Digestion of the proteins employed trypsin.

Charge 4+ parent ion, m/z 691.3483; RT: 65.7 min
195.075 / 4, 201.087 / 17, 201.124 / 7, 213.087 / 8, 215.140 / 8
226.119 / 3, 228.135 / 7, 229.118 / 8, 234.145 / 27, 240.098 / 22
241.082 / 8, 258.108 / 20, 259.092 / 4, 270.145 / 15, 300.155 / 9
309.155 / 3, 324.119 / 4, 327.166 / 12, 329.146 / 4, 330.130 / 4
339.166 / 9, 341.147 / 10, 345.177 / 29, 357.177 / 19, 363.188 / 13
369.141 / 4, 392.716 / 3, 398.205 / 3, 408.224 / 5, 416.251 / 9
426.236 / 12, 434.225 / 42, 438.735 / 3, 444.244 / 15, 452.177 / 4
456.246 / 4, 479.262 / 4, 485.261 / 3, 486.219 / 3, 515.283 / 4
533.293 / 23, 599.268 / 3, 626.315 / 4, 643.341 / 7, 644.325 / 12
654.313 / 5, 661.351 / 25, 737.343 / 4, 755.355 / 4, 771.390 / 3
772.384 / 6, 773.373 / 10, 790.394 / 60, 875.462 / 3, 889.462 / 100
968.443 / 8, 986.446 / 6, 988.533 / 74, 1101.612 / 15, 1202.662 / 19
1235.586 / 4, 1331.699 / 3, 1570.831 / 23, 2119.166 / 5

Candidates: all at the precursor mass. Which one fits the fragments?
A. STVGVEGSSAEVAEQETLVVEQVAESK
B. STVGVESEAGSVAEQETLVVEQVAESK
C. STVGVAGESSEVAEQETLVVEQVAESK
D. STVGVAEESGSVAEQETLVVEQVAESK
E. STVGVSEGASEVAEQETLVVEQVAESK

D (STVGVAEESGSVAEQETLVVEQVAESK). b and y ions matched to peaks: 13 for A, 13 for B, 14 for C, 16 for D and 13 for E.

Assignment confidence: high, 99%
Annotated peaks:
201.09: AE internal
201.12: TV internal
215.14: TL internal
228.14: QV internal
229.12: VE internal
234.15: y2
240.10: EQ-H2O internal
241.08: EE-H2O internal
258.11: EQ internal
259.09: EE internal
270.15: b3-H2O
300.16: VAE internal
327.17: b4-H2O
329.15: AEQ internal
330.13: AEE internal
339.17: VEQ-H2O internal
345.18: b4
357.18: VEQ internal
363.19: y3
416.25: a5
426.24: b5-H2O
434.23: y4
444.24: b5
456.25: VVEQ internal
515.28: b6
533.29: y5
626.32: b7-H2O
643.34: y6-H2O
644.33: b7
661.35: y6
755.36: b8-H2O
772.38: y7-H2O
773.37: b8
790.39: y7
889.46: y8
986.45: b11-H2O
988.53: y9
1101.61: y10
1202.66: y11
1331.70: y12